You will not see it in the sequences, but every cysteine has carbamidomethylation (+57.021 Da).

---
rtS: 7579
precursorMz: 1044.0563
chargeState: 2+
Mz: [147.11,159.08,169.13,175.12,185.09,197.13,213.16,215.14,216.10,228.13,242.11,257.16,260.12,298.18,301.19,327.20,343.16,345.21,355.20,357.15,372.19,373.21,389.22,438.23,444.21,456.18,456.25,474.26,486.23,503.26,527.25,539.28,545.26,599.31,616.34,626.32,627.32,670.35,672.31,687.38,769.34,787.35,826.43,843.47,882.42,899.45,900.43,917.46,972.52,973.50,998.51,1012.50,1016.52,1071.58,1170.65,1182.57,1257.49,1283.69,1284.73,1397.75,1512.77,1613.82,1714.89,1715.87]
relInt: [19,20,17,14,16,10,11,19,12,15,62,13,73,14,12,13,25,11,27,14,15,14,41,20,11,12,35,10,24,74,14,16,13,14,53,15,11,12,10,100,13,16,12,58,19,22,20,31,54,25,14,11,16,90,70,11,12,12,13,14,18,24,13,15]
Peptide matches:
#1 TGTLTTDNLVVEGVALNNQK (prob. 0.99)
PTMs: none
Calculated mass: 2086.0906 Da
Precursor mass error: +3.6 ppm
Explained intensity: 74%
Backbone bonds with an ion: 13 of 19
Protein match: Probable manganese-transporting ATPase catp-8 (catp-8, P90747)
Taxon: Caenorhabditis elegans
Order not shown by the fragments: T1-G2, T6-L9, G13-V14, N18-Q19
Fragment annotation:
147.11  y1
389.22  y3
503.26  y4
616.34  y5
687.38  y6
843.47  y8
972.52  y9
1071.58  y10
1170.65  y11
1714.89  y16
159.08  b2
260.12  b3
373.21  b4
474.26  b5
917.46  b9
1016.52  b10
257.16  y2-H2O
372.19  y3-NH3
486.23  y4-NH3
599.31  y5-NH3
670.35  y6-NH3
242.11  b3-H2O
355.20  b4-H2O
456.25  b5-H2O
672.31  b7-H2O
787.35  b8-NH3
899.45  b9-H2O
900.43  b9-NH3
998.51  b10-H2O
345.21  a4
197.13  int TL-H2O
213.16  int LV
215.14  int TL
228.13  int NL
327.20  int NLV
343.16  int DNL
444.21  int TDNL

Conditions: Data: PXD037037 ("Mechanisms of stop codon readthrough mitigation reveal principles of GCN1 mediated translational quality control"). Organisms in this study: Caenorhabditis elegans and Homo sapiens. Peptides were generated by digestion with trypsin. Note that the data were acquired on Q Exactive HF with HCD fragmentation.